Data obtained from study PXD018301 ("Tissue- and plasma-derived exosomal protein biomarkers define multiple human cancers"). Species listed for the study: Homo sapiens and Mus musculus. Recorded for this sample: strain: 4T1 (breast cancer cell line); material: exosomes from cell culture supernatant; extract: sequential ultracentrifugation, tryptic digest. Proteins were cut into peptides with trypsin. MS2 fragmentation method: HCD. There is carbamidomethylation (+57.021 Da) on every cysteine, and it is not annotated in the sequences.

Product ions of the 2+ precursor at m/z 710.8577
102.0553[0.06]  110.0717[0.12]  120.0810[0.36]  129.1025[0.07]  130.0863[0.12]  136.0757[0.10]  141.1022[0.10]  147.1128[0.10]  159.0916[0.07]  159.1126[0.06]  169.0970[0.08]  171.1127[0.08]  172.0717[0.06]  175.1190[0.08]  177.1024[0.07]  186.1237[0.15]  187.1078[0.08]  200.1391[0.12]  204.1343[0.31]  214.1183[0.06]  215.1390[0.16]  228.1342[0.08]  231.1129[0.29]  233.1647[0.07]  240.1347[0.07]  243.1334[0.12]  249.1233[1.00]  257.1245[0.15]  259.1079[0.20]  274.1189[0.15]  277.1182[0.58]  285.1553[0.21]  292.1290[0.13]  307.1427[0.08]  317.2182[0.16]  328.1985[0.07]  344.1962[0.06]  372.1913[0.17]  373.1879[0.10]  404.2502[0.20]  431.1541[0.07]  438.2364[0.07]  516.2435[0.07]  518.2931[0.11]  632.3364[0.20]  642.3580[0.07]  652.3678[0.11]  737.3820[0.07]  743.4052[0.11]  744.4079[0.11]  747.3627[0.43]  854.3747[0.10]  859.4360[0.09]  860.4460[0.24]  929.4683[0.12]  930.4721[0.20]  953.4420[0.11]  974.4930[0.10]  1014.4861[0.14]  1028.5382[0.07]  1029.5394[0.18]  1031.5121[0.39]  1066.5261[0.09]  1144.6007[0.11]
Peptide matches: no reliable match
Precursor neutral mass: 1419.701 Da